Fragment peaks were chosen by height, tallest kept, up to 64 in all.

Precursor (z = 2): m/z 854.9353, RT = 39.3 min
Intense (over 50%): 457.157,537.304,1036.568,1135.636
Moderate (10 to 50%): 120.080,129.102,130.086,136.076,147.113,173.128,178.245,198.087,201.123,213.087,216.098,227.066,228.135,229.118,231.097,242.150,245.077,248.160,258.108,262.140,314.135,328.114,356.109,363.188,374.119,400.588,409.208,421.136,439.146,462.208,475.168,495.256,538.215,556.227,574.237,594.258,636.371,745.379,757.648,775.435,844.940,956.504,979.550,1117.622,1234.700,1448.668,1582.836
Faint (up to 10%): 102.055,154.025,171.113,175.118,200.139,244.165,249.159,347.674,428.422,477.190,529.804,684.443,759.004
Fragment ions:
y(9): 1036.57
y(10): 1135.64
b(4)-H2O: 457.16
y(4): 537.30
y(1)-H2O: 129.10
b(4): 475.17
b(5)-H2O: 556.23
b(2): 245.08
y(1): 147.11
b(3)-H2O: 356.11
b(3): 374.12
y(3): 409.21
internal ET: 231.10
y(2): 262.14
y(5): 636.37
y(10)-H2O: 1117.62
y(8): 979.55
b(5): 574.24
y(11): 1234.70
y(1)-NH3: 130.09
F immonium: 120.08
internal TV-CO: 173.13
internal ET-H2O: 213.09
internal TV: 201.12
b(2)-H2O: 227.07
a(1): 102.06
Putative IDs:
  EDETVVGTELVKFDK (confident, 99%)
PTMs: none
Theoretical neutral mass: 1707.8567 Da
Mass error: -0.4 ppm
Bond coverage: 11 of 14
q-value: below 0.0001
Precursor neutral mass: 1707.856 Da
Residues whose order the peaks leave open: E1-D2, T8-L10

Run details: The sample was sourced from Prevotella intermedia ATCC 25611 = DSM 20706. Digestion: trypsin. Instrument for these spectra: Orbitrap Fusion Lumos.